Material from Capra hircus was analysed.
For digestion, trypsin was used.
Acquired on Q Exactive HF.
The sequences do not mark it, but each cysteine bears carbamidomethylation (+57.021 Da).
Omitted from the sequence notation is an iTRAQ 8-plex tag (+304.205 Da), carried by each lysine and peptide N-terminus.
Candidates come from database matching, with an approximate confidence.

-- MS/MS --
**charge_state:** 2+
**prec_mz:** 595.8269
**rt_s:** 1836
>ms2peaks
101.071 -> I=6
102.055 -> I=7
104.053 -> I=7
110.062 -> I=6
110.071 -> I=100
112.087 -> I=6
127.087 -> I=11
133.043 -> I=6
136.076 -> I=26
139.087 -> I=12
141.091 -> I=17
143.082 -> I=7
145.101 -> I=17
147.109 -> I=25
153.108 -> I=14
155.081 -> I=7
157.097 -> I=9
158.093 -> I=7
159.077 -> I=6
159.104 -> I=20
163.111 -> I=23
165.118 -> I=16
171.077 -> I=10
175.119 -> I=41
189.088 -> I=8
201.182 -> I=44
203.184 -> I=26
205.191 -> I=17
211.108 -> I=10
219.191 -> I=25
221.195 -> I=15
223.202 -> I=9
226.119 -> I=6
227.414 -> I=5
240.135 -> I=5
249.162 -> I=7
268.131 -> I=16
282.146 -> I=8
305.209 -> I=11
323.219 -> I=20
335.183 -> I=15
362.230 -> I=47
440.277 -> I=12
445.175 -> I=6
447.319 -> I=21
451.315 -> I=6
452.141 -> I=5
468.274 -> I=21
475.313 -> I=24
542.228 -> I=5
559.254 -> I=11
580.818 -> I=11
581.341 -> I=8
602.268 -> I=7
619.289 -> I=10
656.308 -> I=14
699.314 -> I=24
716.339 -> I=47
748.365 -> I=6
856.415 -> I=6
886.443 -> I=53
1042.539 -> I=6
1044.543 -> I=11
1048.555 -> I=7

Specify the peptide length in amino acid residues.
The peptide has 8 residues.

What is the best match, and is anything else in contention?
GLPPSMER (prob. 90%)

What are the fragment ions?
102.055 is imm. E | 104.053 is imm. M | 112.087 is imm. R-NH3 | 158.093 is y1-NH3 | 175.119 is y1 | 282.146 is internal PPS | 362.230 is b1 | 445.175 is internal PSME | 447.319 is a2 | 475.313 is b2 | 542.228 is internal PPSME | 602.268 is y5-NH3 | 619.289 is y5 | 699.314 is y6-NH3 | 716.339 is y6

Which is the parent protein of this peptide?
RNA binding motif protein X-linked (RBMX, A0A452EHT0), residues 352 to 359; number of other genes with the same peptide: 2.

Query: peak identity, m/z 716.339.
The signal at m/z 716.339 is annotated y6: the last 6 residues (PPSMER), charge 1+.